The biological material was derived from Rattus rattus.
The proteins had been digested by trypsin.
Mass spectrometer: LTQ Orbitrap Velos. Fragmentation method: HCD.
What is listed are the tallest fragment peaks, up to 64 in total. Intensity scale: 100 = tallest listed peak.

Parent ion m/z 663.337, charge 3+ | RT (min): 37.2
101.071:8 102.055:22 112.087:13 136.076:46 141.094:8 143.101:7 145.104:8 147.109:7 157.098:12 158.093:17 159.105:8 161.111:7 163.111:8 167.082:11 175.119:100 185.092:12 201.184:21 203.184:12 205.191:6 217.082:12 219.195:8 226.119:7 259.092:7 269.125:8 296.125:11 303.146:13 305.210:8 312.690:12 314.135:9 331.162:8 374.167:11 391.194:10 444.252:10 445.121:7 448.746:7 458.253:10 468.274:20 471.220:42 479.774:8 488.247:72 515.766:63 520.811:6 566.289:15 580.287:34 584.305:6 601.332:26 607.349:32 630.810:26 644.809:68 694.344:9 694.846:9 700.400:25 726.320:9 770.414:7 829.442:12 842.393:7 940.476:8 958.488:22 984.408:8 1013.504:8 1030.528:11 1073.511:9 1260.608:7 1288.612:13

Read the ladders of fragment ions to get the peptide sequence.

Precursor record: m/z 663.337 | charge 3+ | neutral mass 1986.989 Da.

y ions: C-terminus first, starting mass water plus a proton (19.018):
y1 175.119: +156.101 = R
y3 391.194: +216.075 = possibly D + T, or E + S (order not shown)
y4 488.247: +97.053 = P
y5 601.332: +113.085 = L/I
y6 700.400: +99.068 = V
y7 829.442: +129.042 = E
y8 958.488: +129.046 = E
y9 1073.511: +115.023 = D
What remains between the final y ion and the whole peptide (MH+)? 914.49 = a gap (residues unknown)

The b ions, taken from the N-terminus, build up from a proton (1.007):
b1 468.274: +467.267 = Y with the terminal +304.21
b? 1030.528: +562.254 = a gap (residues unknown)
b? 1288.612: +258.084 = perhaps E + E

Across the two ladders, b 468.274 to the complement of y 1073.511: 447.22 = a gap (residues unknown)

These steps get as far as (itraq8)-Y<447.22>DEEVLP<216.075>R, leaving the gaps open. Mass does not tell L from I, so L stands for either.

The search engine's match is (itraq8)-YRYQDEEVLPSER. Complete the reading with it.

447.22 = RYQ (calculated 447.223)
216.075 = SE (calculated 216.075)
The whole peptide comes to 1986.995 Da, against 1986.989 measured.

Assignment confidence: near certain
Annotated peaks: 175.119 = y1, 391.194 = y3, 488.247 = y4, 601.332 = y5, 700.400 = y6, 829.442 = y7, 958.488 = y8, 1073.511 = y9, 468.274 = b1, 312.690 = b2^2, 458.253 = b4^2, 1030.528 = b5, 515.766 = b5^2, 580.287 = b6^2, 1288.612 = b7, 644.809 = b7^2, 694.344 = b8^2, 158.093 = y1-17, 374.167 = y3-17, 471.220 = y4-17, 584.305 = y5-17, 940.476 = y8-18, 607.349 = b2-17, 770.414 = b3-17, 1013.504 = b5-17, 1260.608 = a7, 157.098 = int(PS-28), 167.082 = int(PS-18), 185.092 = int(PS), 217.082 = int(SE), 259.092 = int(EE), 296.125 = int(PSE-18), 314.135 = int(PSE), 101.071 = Q immonium, 102.055 = E immonium, 112.087 = R-17 immonium, 136.076 = Y immonium, 305.210 = whole tag, 694.846 = b8^2 13C